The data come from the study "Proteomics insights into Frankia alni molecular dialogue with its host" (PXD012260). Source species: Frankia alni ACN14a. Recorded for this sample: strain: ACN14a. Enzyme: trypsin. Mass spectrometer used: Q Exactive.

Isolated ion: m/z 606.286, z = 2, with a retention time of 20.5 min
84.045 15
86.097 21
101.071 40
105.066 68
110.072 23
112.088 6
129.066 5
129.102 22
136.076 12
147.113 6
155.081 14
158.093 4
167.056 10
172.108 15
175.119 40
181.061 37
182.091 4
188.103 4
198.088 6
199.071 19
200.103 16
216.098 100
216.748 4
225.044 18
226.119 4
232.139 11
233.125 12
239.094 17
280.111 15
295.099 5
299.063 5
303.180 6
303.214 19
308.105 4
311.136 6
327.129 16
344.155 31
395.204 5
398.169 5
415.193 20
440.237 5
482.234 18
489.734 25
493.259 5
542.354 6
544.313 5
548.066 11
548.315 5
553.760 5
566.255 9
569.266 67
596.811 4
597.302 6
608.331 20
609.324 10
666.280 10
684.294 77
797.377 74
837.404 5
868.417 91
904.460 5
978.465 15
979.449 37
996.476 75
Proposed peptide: SQQALDSSYGR (0.99)
Chemical formula: C49H78N16O20 | Calculated mass: 1210.5578 Da | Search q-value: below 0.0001 | Taxon: Frankia alni
Assigned peaks: 175.119 is y1 +R; 232.139 is y2 +G; 395.204 is y3 +Y; 482.234 is y4 +S; 569.266 is y5 +S; 684.294 is y6 +D; 797.377 is y7 +L; 868.417 is y8 +A; 996.476 is y9 +Q; 216.098 is b2 +SQ; 344.155 is b3 +Q; 415.193 is b4 +A; 158.093 is y1-NH3; 666.280 is y6-H2O; 978.465 is y9-H2O; 979.449 is y9-NH3; 489.734 is y9-H2O^2+; 553.760 is y10-H2O^2+; 198.088 is b2-H2O; 199.071 is b2-NH3; 327.129 is b3-NH3; 398.169 is b4-NH3; 188.103 is a2; 172.108 is internal-QA-CO; 200.103 is internal-QA; 84.045 is Imm-Q-NH3; 86.097 is Imm-L/I; 101.071 is Imm-Q; 112.088 is Imm-R-NH3; 136.076 is Imm-Y